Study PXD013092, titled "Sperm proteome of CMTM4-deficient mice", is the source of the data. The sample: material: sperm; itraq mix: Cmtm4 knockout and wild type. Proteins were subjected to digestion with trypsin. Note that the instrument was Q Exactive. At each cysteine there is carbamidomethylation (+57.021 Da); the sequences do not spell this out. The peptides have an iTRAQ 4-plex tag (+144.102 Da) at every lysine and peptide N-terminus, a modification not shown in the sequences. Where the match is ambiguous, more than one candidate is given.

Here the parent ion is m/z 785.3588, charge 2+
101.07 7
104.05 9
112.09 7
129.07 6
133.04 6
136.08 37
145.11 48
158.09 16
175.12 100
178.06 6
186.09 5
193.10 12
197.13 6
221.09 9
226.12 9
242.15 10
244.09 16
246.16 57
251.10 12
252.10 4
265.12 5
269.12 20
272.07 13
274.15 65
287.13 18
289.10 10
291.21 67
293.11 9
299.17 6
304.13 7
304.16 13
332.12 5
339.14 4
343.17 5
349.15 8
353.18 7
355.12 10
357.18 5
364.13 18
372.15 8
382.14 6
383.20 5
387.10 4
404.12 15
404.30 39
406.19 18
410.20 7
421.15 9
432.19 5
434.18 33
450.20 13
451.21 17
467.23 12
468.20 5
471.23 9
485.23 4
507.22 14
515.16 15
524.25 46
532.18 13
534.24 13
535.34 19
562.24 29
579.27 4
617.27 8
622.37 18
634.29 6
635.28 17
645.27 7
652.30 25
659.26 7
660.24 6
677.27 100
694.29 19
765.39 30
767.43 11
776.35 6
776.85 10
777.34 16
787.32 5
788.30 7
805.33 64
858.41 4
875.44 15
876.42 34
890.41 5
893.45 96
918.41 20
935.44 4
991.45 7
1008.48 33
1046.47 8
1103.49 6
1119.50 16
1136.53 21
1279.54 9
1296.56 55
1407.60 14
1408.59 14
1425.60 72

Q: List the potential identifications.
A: ECQDQLQGYER
Est. probability: 99%

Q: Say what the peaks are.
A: 101.07 is Q immonium, 112.09 is R-NH3 immonium, 133.04 is C(cam) immonium, 136.08 is Y immonium, 145.11 is cleaved tag, 158.09 is y1-NH3+, 175.12 is y1+, 186.09 is internal QG, 193.10 is internal GY-CO, 221.09 is internal GY, 242.15 is internal QL, 244.09 is internal QD, 246.16 is a1+, 265.12 is internal YE-CO, 274.15 is b1+, 287.13 is y2-NH3+, 289.10 is internal CQ, 293.11 is internal YE, 299.17 is internal LQG, 304.16 is y2+, 349.15 is internal QGY, 357.18 is internal DQL, 372.15 is internal QDQ, 404.12 is internal CQD, 406.19 is a2+, 434.18 is b2+, 450.20 is y3-NH3+, 467.23 is y3+, 485.23 is internal QDQL, 507.22 is y4-NH3+, 524.25 is y4+, 532.18 is internal CQDQ, 534.24 is a3+, 562.24 is b3+, 634.29 is y5-H2O+, 635.28 is y5-NH3+, 652.30 is y5+, 659.26 is b4-H2O+, 660.24 is b4-NH3+, 677.27 is b4+, 765.39 is y6+, 776.35 is parent-H2O++, 776.85 is parent-NH3++, 787.32 is b5-H2O+, 788.30 is b5-NH3+, 805.33 is b5+, 875.44 is y7-H2O+, 876.42 is y7-NH3+, 890.41 is a6+, 893.45 is y7+, 918.41 is b6+, 991.45 is y8-NH3+, 1008.48 is y8+, 1046.47 is b7+, 1103.49 is b8+, 1119.50 is y9-NH3+, 1136.53 is y9+, 1279.54 is y10-NH3+, 1296.56 is y10+

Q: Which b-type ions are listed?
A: b1, b2, b3, b4, b5, b6, b7 and b8.

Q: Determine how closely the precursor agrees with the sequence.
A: By calculation the m/z is 785.3578, which means an error of +1.2 ppm.

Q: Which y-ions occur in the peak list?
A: y1, y2, y3, y4, y5, y6, y7, y8, y9 and y10.